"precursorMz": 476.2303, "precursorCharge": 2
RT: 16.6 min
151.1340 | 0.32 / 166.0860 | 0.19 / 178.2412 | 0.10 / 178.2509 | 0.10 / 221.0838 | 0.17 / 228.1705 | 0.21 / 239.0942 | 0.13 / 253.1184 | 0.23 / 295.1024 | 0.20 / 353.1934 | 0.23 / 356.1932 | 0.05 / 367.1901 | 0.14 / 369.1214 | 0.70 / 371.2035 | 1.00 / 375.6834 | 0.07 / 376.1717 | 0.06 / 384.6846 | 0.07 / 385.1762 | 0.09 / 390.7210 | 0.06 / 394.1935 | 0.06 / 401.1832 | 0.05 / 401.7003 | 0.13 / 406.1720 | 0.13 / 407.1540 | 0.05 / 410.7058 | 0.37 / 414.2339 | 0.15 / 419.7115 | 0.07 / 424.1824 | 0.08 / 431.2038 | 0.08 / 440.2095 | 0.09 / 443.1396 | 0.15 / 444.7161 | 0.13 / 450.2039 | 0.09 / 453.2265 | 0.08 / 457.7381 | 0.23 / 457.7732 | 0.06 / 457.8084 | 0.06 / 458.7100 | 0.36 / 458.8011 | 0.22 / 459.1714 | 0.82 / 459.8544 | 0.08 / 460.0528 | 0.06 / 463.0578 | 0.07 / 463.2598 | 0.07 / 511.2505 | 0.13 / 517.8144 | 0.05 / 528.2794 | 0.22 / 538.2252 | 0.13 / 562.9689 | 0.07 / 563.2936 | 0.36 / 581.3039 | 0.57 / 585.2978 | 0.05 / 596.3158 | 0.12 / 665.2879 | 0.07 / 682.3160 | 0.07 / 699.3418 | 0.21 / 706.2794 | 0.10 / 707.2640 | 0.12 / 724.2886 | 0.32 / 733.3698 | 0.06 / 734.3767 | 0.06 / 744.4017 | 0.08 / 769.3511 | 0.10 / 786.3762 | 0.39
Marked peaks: 166.0860 [y1] | 253.1184 [y2] | 424.1824 [y4] | 538.2252 [y5] | 724.2886 [y7] | 228.1705 [b2] | 414.2339 [b4] | 528.2794 [b5] | 585.2978 [b6] | 699.3418 [b7] | 786.3762 [b8] | 406.1720 [y4-H2O] | 407.1540 [y4-NH3] | 706.2794 [y7-H2O] | 707.2640 [y7-NH3] | 511.2505 [b5-NH3] | 682.3160 [b7-NH3] | 769.3511 [b8-NH3] | 384.6846 [b8-H2O++] | 385.1762 [b8-NH3++]
Possible identities: {"VKDANGNSF": "almost certain, 99%"}
Molecular formula: C40H62N12O15 | Calculated mass: 950.4458 Da | Precursor error: +0.3 ppm | Intensity explained: 27% | Backbone bonds with an ion: 6 of 8 | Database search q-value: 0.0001 | Measured neutral mass: 950.446 Da
Probable co-eluting peptide: VRDPGAHSL/2 at m/z 476.25, with 356.1932 [y3] | 371.2035 [b3] | 581.3039 [y6] | 596.3158 [b6] | 733.3698 [b7]

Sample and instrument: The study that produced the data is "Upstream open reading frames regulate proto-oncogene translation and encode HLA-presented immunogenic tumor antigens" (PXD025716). The sample was taken from Homo sapiens. The sample: material: CD34-enriched hematopoietic progenitor cells from mobilized blood; clinical group: benign (no hematological malignancy); extract: HLA class I peptides (W6/32 immunoaffinity); method: nano-LC-MS/MS, Orbitrap Fusion Lumos, CID, positive. There was no protease digestion in this experiment. Note that fragmentation was by CID.